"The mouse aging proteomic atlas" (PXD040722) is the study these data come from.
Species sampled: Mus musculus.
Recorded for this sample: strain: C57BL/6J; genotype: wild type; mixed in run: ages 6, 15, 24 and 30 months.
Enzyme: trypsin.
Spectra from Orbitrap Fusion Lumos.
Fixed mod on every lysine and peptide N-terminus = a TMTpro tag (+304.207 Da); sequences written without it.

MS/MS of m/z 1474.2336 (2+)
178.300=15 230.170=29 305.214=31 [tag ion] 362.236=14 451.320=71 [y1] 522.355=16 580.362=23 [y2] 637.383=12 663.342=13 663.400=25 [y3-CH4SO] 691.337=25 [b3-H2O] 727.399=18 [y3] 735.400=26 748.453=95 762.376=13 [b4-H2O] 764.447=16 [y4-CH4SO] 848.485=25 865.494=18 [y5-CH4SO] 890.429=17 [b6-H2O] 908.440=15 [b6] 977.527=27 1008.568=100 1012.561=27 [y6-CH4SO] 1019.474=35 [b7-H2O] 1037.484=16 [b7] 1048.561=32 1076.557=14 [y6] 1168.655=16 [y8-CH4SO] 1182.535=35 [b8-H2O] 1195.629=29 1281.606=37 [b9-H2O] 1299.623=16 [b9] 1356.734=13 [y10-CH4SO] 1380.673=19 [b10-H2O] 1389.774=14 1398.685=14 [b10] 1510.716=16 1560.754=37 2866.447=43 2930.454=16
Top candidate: W[+31.9898]GEAGAEYVVESTGVFTTM[+15.9949]EK
Certainty: doubtful, 35%
Next best: other (leaning, 65%)
Observed mass: 2946.453 Da